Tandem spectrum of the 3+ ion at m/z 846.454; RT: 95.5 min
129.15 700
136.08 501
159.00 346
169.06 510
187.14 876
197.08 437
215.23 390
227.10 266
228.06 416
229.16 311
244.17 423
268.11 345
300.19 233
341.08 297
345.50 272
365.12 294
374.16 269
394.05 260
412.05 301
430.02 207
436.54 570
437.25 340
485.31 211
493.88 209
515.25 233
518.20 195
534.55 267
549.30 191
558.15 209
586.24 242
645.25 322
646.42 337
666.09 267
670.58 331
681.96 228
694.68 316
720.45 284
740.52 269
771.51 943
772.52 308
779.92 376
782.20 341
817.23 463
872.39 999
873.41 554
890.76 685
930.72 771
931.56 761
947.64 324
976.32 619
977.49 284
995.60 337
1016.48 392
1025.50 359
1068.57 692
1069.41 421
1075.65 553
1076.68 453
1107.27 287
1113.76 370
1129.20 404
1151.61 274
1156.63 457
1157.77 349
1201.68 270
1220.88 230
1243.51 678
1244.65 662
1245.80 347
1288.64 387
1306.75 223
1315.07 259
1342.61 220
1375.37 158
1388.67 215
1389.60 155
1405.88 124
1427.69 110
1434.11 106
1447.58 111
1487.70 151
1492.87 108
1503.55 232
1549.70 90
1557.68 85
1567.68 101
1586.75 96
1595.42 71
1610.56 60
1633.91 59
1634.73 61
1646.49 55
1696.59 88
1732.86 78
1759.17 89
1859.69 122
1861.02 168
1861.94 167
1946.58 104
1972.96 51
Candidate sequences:
  LTAGSTFPEFVVNVVSEDGSIIKK (90%)
Formula: C115H185N27O37
Monoisotopic mass: 2536.3425 Da
Share of listed intensity explained: 21%
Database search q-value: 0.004
Source protein: Structural maintenance of chromosomes flexible hinge domain-containing protein 1 (smchd1.L, A0A1L8FYP6)
Location: 1371-1394
Neutral mass: 2536.340 Da
Residues the ladder does not order: L1-T2, A3-F7, P8-E9, F10-V11, N13-V14, S16-K24
Fragment assignments: 129.15 y1-H2O; 187.14 a2; 197.08 b2-H2O; 215.23 b2; 645.25 y6 or y12++; 694.68 y13++; 817.23 y15++; 930.72 y17++; 976.32 y9; 977.49 y9 isotope; 1075.65 y10; 1076.68 y10 isotope; 1288.64 y12; 1633.91 y15; 1634.73 y15 isotope

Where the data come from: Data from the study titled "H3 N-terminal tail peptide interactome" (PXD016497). Organism: Xenopus laevis. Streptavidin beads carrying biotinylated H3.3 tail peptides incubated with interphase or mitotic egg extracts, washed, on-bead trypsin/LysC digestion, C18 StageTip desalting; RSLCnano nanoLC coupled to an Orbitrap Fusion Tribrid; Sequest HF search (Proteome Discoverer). Sample details: material: egg extract; extract: biotinylated H3.3 N-terminal tail peptide pull-down, streptavidin beads. Digest: trypsin. The peptide ions were fragmented by HCD. Fragment masses are of low resolution, good to about 0.5 m/z.